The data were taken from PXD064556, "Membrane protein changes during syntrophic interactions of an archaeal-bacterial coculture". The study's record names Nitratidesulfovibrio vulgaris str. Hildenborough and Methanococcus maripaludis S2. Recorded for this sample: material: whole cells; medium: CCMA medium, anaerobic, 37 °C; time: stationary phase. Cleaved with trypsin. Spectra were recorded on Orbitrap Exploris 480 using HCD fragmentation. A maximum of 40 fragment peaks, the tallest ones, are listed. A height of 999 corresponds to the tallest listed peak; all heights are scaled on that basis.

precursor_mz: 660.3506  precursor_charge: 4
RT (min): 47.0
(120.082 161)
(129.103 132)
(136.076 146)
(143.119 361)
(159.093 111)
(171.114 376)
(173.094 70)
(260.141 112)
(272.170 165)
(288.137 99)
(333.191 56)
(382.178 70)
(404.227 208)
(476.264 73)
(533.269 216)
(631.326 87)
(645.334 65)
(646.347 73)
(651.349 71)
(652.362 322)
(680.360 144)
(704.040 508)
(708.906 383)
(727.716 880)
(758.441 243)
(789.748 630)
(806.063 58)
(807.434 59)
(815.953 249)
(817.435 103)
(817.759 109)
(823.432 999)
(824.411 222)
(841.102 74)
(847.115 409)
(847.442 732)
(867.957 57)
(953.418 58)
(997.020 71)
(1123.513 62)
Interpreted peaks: 333.191 -> y3 +ASR | 404.227 -> y4 +A | 533.269 -> y5 +E | 646.347 -> y6 +L | 652.362 -> y12²⁺ | 708.906 -> y13²⁺ +L | 758.441 -> y14²⁺ +V | 815.953 -> y15²⁺ +D | 651.349 -> y18³⁺ +E(na)GI | 680.360 -> y19³⁺ +S | 704.040 -> y20³⁺ +A | 727.716 -> y21³⁺ +A | 789.748 -> y22³⁺ +W | 823.432 -> y23³⁺ +T | 847.115 -> y24³⁺ +A | 171.114 -> b2 +VA | 1123.513 -> b11 | 997.020 -> b19²⁺ | 807.434 -> y15-NH3²⁺ | 143.119 -> a2 | 173.094 -> int. AT | 260.141 -> int. TW-CO | 288.137 -> int. TW | 120.082 -> immonium F | 159.093 -> immonium W | 847.442 -> y24³⁺ iso1
Call: VATWAASEGIDVLGRLPFSLEAASR with a sodium ion in place of a proton (+21.982 Da) (unlocalised), probability 90%
Protein: Iron-sulfur cluster-binding/ATPase domain protein (DVU_2104, Q72A93)